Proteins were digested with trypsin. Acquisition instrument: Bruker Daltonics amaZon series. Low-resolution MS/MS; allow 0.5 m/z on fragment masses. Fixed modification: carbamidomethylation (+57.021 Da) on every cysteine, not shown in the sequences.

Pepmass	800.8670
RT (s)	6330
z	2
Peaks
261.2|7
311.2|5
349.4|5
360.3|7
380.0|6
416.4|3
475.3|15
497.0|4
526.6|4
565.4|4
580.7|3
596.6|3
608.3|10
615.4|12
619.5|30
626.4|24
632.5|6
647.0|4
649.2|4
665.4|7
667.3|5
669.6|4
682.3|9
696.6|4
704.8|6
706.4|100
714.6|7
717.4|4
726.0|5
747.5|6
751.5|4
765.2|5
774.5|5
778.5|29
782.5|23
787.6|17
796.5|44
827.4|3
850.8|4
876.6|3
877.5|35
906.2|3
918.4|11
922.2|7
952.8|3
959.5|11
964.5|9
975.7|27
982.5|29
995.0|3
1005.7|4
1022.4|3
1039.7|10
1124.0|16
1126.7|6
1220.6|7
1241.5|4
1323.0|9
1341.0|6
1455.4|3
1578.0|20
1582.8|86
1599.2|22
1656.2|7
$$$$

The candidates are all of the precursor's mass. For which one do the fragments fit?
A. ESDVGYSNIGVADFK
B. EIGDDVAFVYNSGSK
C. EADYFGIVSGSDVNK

Candidate C. A count of matched b and y ions gives 2 for A, 0 for B and 14 for C.

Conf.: 99%
Labelled peaks: [(706.4, "y(7)"), (796.5, "b(7)"), (877.5, "b(8)-H2O"), (619.5, "y(6)"), (982.5, "b(9)"), (778.5, "b(7)-H2O"), (975.7, "y(10)"), (626.4, "b(5)"), (787.6, "y(8)-H2O"), (475.3, "y(4)"), (1039.7, "b(10)"), (608.3, "b(5)-H2O"), (964.5, "b(9)-H2O"), (261.2, "y(2)"), (360.3, "y(3)"), (665.4, "b(6)-H2O"), (1126.7, "b(11)")]